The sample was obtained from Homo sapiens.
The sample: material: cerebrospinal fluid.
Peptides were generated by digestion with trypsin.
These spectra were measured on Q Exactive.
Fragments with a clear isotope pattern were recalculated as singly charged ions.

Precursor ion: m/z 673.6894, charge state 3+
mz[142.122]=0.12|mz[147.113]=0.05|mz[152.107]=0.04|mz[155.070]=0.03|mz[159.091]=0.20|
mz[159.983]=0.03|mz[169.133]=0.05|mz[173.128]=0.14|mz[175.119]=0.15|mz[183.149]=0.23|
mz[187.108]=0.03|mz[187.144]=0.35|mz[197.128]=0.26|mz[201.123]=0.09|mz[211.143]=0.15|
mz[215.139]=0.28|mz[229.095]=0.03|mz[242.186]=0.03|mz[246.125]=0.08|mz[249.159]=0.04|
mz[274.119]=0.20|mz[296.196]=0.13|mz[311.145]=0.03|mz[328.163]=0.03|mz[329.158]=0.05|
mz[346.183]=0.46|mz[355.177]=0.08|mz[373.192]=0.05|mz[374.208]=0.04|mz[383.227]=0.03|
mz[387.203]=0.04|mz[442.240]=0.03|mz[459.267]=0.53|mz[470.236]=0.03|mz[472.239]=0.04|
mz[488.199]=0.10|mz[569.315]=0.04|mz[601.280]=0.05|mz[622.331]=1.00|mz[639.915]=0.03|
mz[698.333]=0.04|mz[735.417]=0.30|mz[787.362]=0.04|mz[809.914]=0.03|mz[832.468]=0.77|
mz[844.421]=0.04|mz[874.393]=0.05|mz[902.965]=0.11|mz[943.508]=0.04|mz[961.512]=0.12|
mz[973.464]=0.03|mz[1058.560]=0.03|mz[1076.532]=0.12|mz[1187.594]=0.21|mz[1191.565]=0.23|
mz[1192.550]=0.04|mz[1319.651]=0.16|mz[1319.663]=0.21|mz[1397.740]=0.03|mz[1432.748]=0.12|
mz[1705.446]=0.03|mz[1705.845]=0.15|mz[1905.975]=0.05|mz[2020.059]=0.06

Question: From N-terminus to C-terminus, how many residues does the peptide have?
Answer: The peptide has 17 residues.

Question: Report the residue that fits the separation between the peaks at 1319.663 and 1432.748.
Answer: The gap equals 113.085 and corresponds to leucine or isoleucine (L/I), which has a residue mass of 113.084.

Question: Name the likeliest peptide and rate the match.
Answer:
1) LTVSWLKDDEPLYIGNR (prob. 99%)

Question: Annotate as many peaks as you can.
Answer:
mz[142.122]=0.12 [unassigned]|mz[147.113]=0.05 [unassigned]|mz[152.107]=0.04 [unassigned]|mz[155.070]=0.03 [unassigned]|mz[159.091]=0.20 [imm W]|
mz[159.983]=0.03 [unassigned]|mz[169.133]=0.05 [unassigned]|mz[173.128]=0.14 [int. TV-CO]|mz[175.119]=0.15 [y1+]|mz[183.149]=0.23 [int. PL-CO]|
mz[187.108]=0.03 [int. VS]|mz[187.144]=0.35 [a2+]|mz[197.128]=0.26 [b2-H2O+]|mz[201.123]=0.09 [int. TV]|mz[211.143]=0.15 [int. PL]|
mz[215.139]=0.28 [b2+]|mz[229.095]=0.03 [unassigned]|mz[242.186]=0.03 [int. LK]|mz[246.125]=0.08 [int. SW-CO]|mz[249.159]=0.04 [unassigned]|
mz[274.119]=0.20 [int. SW]|mz[296.196]=0.13 [b3-H2O+]|mz[311.145]=0.03 [unassigned]|mz[328.163]=0.03 [unassigned]|mz[329.158]=0.05 [y3-NH3+]|
mz[346.183]=0.46 [y3+]|mz[355.177]=0.08 [unassigned]|mz[373.192]=0.05 [unassigned]|mz[374.208]=0.04 [int. PLY]|mz[383.227]=0.03 [b4-H2O+]|
mz[387.203]=0.04 [int. SWL]|mz[442.240]=0.03 [y4-NH3+]|mz[459.267]=0.53 [y4+]|mz[470.236]=0.03 [unassigned]|mz[472.239]=0.04 [int. LKDD]|
mz[488.199]=0.10 [int. KDDE]|mz[569.315]=0.04 [b5-H2O+]|mz[601.280]=0.05 [unassigned]|mz[622.331]=1.00 [y5+]|mz[639.915]=0.03 [unassigned]|
mz[698.333]=0.04 [unassigned]|mz[735.417]=0.30 [y6+]|mz[787.362]=0.04 [unassigned]|mz[809.914]=0.03 [y13++]|mz[832.468]=0.77 [y7+]|
mz[844.421]=0.04 [y14-H2O++]|mz[874.393]=0.05 [unassigned]|mz[902.965]=0.11 [y15++]|mz[943.508]=0.04 [unassigned]|mz[961.512]=0.12 [y8+]|
mz[973.464]=0.03 [unassigned]|mz[1058.560]=0.03 [b9+]|mz[1076.532]=0.12 [y9+]|mz[1187.594]=0.21 [b10+]|mz[1191.565]=0.23 [y10+]|
mz[1192.550]=0.04 [unassigned]|mz[1319.651]=0.16 [unassigned]|mz[1319.663]=0.21 [y11+]|mz[1397.740]=0.03 [b12+]|mz[1432.748]=0.12 [y12+]|
mz[1705.446]=0.03 [unassigned]|mz[1705.845]=0.15 [y14+]|mz[1905.975]=0.05 [y16+]|mz[2020.059]=0.06 [unassigned]

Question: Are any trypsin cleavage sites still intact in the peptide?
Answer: Yes: after K7 (1 in all).

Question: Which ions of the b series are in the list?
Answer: b2, b9, b10 and b12.